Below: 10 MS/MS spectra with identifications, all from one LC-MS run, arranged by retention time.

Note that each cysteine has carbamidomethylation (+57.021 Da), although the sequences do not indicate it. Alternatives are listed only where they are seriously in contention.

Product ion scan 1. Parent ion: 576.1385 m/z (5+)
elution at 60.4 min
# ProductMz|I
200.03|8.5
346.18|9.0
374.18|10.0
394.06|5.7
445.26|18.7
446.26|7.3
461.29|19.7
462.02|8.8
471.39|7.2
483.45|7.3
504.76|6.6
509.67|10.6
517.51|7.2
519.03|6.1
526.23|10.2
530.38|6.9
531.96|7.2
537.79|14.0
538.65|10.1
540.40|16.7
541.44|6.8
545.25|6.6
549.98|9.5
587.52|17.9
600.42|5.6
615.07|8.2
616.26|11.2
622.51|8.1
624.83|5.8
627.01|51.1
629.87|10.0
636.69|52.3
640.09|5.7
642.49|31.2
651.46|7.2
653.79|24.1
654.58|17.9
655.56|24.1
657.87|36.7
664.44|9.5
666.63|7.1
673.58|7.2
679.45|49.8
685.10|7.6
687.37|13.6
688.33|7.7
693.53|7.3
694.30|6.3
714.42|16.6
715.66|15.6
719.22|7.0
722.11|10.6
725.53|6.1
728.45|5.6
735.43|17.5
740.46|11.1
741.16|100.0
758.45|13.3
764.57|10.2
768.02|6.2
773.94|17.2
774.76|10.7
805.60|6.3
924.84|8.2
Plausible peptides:
1) M[Oxidation]LIPKENRKAIHQALFQQGVLVAKK, 99%
PTMs: oxidation on M1; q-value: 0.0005; Taxon: Schizosaccharomyces pombe
Peak identities: 346.18: y3, 445.26: y4, 714.42: y7, 651.46: y12^2+, 627.01: y17^3+, 374.18: b3, 471.39: b4, 728.45: b6, 526.23: b13^3+, 587.52: b15^3+, 636.69: b16^3+, 741.16: b19^3+, 773.94: b20^3+, 540.40: y5-H2O, 679.45: y18^3+ or b17^3+, 446.26: y4 M+1, 541.44: y5-H2O M+1

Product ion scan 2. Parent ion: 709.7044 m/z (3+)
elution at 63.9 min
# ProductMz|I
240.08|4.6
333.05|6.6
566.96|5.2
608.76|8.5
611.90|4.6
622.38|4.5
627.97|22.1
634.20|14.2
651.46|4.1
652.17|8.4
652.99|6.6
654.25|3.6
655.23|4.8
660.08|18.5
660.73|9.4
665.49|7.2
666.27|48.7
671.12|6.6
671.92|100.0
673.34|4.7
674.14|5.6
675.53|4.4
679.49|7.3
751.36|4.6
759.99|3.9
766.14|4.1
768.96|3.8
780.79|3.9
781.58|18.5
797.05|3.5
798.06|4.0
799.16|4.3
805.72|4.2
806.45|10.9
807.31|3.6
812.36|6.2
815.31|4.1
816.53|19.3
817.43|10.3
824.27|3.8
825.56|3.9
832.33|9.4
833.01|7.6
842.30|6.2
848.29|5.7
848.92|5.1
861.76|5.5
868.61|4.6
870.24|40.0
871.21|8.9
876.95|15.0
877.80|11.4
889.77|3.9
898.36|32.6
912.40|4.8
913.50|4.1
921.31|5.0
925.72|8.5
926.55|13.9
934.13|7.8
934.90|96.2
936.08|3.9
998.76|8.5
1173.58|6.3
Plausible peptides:
1) DGCYAKFLNKRGSLQEKL, 90%
PTMs: only the fixed ones; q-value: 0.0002
Peak identities: 816.53: y14^2+, 898.36: y15^2+, 333.05: b3, 842.30: b7, 870.24: b15^2+, 934.90: b16^2+, 998.76: b17^2+, 666.27: b17^3+, 824.27: b7-H2O, 925.72: b16-H2O^2+

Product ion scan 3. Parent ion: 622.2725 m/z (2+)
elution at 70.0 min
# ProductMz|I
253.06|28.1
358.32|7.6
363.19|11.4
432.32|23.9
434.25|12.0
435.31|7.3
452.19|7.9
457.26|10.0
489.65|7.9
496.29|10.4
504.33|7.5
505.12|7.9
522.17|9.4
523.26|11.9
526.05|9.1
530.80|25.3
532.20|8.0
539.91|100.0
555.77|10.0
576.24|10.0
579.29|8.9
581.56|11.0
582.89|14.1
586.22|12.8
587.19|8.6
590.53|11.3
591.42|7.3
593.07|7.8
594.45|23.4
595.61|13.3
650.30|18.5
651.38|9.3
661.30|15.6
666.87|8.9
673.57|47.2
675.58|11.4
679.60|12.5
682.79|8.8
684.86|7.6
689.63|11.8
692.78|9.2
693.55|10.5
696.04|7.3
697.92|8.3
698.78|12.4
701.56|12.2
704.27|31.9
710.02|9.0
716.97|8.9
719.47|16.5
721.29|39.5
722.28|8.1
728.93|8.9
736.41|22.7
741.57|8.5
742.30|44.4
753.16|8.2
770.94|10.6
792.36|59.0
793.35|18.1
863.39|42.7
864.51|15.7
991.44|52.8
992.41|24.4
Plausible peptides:
1) DHYYAAAAQSF, 99%
PTMs: none; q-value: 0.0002; Taxon: Schizosaccharomyces pombe
Peak identities: 452.19: y4, 523.26: y5, 594.45: y6, 991.44: y9, 579.29: b4, 650.30: b5, 721.29: b6, 792.36: b7, 863.39: b8, 539.91: b10^2+, 363.19: y3-H2O, 434.25: y4-H2O, 505.12: y5-H2O, 576.24: y6-H2O, 253.06: y2 or b2, 651.38: b5 M+1, 722.28: b6 M+1, 793.35: b7 M+1, 864.51: b8 M+1, 992.41: y9 M+1

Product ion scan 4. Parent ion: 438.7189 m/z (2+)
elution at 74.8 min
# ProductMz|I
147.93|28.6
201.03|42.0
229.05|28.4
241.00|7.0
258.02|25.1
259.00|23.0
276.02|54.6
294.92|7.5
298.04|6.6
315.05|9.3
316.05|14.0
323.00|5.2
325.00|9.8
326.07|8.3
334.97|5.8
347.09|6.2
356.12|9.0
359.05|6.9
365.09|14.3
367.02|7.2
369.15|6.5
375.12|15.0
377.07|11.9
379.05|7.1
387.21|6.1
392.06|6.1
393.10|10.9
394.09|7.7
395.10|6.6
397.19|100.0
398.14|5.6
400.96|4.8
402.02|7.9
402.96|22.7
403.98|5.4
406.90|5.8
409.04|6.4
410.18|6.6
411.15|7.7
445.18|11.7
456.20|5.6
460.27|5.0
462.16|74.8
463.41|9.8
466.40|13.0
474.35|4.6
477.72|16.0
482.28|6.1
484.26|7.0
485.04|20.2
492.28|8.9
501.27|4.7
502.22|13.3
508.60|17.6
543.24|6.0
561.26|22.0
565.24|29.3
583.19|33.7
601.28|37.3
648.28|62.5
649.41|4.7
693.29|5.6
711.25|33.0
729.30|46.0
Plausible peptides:
1) DLSVSVQE, 99%
PTMs: none; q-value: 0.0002; Taxon: Schizosaccharomyces pombe
Peak identities: 147.93: y1, 276.02: y2, 375.12: y3, 462.16: y4, 561.26: y5, 648.28: y6, 229.05: b2, 316.05: b3, 502.22: b5, 601.28: b6, 729.30: b7, 258.02: y2-H2O, 445.18: y4-NH3, 543.24: y5-H2O, 298.04: b3-H2O, 397.19: b4-H2O, 484.26: b5-H2O, 583.19: b6-H2O, 711.25: b7-H2O, 201.03: a2, 387.21: a4, 398.14: b4-H2O M+1, 649.41: y6 M+1

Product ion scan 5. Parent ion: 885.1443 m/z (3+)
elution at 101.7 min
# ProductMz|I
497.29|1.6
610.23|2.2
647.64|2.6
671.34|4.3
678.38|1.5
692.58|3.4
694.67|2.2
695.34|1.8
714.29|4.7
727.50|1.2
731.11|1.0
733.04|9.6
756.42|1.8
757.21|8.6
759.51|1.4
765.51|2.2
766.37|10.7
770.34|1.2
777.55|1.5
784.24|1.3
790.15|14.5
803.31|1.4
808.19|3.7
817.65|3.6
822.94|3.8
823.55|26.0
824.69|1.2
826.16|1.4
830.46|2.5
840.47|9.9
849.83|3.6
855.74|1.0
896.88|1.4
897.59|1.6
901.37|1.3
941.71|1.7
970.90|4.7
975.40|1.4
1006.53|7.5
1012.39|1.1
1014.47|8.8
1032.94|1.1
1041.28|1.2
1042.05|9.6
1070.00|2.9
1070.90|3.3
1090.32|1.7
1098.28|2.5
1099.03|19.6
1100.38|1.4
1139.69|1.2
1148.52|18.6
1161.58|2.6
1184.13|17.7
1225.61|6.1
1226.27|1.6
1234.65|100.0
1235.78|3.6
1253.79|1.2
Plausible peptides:
1) DLVKECAQLGRLPVVNFAAGGVATPA, 99%
PTMs: only the fixed ones; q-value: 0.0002; Taxon: Schizosaccharomyces pombe
Peak identities: 714.29: y9, 1042.05: b19^2+, 1070.00: b20^2+, 1099.03: b21^2+, 733.04: b21^3+, 1148.52: b22^2+, 1184.13: b23^2+, 1234.65: b24^2+, 823.55: b24^3+, 790.15: y17-H2O^2+ or b14^2+

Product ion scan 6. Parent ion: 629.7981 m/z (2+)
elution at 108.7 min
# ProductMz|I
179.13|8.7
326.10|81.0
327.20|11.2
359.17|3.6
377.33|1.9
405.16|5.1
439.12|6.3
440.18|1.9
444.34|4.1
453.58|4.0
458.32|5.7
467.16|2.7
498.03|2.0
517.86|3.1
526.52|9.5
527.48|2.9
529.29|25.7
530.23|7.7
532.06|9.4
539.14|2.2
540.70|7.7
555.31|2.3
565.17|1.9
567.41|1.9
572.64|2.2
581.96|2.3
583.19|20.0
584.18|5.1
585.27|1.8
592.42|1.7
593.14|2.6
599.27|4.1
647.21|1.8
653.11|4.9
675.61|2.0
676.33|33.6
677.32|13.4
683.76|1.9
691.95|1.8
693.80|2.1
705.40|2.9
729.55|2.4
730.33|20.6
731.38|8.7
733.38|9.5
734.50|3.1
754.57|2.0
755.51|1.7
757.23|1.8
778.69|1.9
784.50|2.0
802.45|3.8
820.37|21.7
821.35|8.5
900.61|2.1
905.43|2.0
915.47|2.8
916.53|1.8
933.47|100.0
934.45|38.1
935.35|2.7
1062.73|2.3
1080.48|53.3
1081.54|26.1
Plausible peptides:
1) DSRGLFGSIFC, 99%
PTMs: only the fixed ones; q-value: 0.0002; Taxon: Schizosaccharomyces pombe
Peak identities: 179.13: y1, 326.10: y2, 439.12: y3, 583.19: y5, 730.33: y6, 359.17: b3, 529.29: b5, 676.33: b6, 733.38: b7, 820.37: b8, 933.47: b9, 1080.48: b10, 802.45: b8-H2O, 915.47: b9-H2O, 705.40: a7, 440.18: y3 M+1, 530.23: b5 M+1, 584.18: y5 M+1, 677.32: b6 M+1, 731.38: y6 M+1, 734.50: b7 M+1, 821.35: b8 M+1, 934.45: b9 M+1, 1081.54: b10 M+1

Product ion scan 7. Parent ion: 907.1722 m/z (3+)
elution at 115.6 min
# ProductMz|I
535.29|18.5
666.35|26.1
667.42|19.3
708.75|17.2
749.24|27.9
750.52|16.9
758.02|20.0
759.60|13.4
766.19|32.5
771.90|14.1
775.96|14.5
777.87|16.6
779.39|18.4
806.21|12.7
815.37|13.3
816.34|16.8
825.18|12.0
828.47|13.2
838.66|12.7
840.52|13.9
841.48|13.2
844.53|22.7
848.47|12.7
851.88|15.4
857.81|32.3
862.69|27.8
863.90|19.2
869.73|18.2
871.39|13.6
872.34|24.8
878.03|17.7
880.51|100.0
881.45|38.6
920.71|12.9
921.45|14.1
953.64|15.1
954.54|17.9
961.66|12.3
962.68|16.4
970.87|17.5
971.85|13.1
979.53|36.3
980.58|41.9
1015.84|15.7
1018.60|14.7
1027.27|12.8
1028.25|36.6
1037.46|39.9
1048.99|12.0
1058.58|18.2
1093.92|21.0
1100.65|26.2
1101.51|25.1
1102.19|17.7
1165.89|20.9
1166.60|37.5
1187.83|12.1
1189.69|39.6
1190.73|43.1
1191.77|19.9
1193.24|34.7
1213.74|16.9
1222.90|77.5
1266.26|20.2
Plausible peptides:
1) DVGKKIAQLFSNDNPLVTLKTTGFL, 90%
PTMs: none; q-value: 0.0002; Taxon: Schizosaccharomyces pombe
Peak identities: 666.35: y6, 779.39: y7, 880.51: y8, 979.53: y9, 1189.69: y11, 840.52: b8, 953.64: b9, 1100.65: b10, 766.19: b14^2+, 920.71: b17^2+, 881.45: y8 M+1

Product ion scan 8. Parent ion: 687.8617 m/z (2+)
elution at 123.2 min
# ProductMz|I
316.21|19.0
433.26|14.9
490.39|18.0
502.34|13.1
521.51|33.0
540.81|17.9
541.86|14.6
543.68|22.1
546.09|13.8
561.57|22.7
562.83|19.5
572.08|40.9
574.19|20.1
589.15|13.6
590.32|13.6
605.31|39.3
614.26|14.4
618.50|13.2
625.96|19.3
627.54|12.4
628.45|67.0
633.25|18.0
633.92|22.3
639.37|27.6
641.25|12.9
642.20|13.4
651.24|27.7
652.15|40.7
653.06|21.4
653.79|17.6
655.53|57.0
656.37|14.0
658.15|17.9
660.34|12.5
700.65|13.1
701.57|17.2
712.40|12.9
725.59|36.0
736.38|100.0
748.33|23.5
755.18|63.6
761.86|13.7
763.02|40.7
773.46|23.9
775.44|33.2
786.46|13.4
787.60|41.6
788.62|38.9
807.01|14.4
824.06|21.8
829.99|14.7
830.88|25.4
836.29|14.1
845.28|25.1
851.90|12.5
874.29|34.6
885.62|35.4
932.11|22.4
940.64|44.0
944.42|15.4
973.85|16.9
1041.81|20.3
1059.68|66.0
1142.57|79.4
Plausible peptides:
1) DVTPPEFVSGLIT, 90%
PTMs: none; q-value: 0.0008; Taxon: Schizosaccharomyces pombe
Peak identities: 490.39: y5, 736.38: y7, 1059.68: y10, 316.21: b3, 639.37: b6, 786.46: b7, 885.62: b8, 1142.57: b11

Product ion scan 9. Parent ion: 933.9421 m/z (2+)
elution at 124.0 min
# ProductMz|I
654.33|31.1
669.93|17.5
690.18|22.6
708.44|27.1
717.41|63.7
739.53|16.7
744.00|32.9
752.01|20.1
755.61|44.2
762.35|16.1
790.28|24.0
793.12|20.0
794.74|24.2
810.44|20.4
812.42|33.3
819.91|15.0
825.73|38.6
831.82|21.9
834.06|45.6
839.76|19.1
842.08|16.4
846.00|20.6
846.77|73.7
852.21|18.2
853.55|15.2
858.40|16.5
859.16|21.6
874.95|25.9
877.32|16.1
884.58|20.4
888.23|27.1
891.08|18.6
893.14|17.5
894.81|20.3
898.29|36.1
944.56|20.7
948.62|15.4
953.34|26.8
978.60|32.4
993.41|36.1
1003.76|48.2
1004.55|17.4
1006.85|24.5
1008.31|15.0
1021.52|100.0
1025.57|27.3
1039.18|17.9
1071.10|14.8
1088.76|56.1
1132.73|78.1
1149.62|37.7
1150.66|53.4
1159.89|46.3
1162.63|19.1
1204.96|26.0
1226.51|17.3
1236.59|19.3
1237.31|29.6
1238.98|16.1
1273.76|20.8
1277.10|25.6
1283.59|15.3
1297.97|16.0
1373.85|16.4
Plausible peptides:
1) DSYQTLAELEPSWNLT, 90%
PTMs: none; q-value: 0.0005; Taxon: Schizosaccharomyces pombe
Peak identities: 717.41: y6, 846.77: y7, 1088.76: y9, 1159.89: y10, 1373.85: y12, 708.44: b6, 1021.52: b9, 1150.66: b10, 762.35: b7-NH3

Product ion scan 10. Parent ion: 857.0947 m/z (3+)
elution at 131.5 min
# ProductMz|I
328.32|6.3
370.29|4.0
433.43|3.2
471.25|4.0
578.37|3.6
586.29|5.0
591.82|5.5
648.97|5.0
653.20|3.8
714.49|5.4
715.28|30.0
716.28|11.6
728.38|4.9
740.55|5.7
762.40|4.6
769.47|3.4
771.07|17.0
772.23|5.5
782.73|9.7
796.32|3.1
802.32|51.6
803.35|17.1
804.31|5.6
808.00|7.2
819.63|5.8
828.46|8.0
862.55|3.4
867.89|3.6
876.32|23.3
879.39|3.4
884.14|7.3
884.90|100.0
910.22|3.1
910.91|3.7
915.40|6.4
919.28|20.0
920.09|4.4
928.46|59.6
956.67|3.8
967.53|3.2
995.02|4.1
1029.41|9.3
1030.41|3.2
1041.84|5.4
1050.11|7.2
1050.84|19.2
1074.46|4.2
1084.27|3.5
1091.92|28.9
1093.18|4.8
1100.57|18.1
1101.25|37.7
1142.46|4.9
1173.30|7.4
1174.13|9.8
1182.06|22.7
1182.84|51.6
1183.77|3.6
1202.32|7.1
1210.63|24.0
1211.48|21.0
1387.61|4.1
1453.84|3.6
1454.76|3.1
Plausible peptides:
1) DAKVGPSEATLLNMLNISPFTYGM, 99%
PTMs: none; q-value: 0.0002; Taxon: Schizosaccharomyces pombe
Peak identities: 370.29: y3, 715.28: y6, 802.32: y7, 915.40: y8, 1029.41: y9, 1142.46: y10, 1387.61: y12, 328.32: b7^2+, 591.82: b12^2+, 648.97: b13^2+, 714.49: b14^2+, 771.07: b15^2+, 884.90: b17^2+, 928.46: b18^2+, 1050.11: b20^2+, 1100.57: b21^2+, 1182.06: b22^2+, 1210.63: b23^2+, 1091.92: b21-H2O^2+ or b21-NH3^2+, 716.28: y6 M+1, 803.35: y7 M+1, 1030.41: y9 M+1

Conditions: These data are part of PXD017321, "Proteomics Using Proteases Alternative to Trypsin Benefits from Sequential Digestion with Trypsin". Organism(s): Schizosaccharomyces pombe OY26. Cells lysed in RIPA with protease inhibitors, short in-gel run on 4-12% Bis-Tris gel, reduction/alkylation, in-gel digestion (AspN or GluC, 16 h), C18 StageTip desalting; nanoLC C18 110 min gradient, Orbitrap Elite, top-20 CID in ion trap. Protein cleavage by Asp-N. Setup: LTQ Orbitrap Elite, CID. Low-resolution MS/MS; allow 0.5 m/z on fragment masses.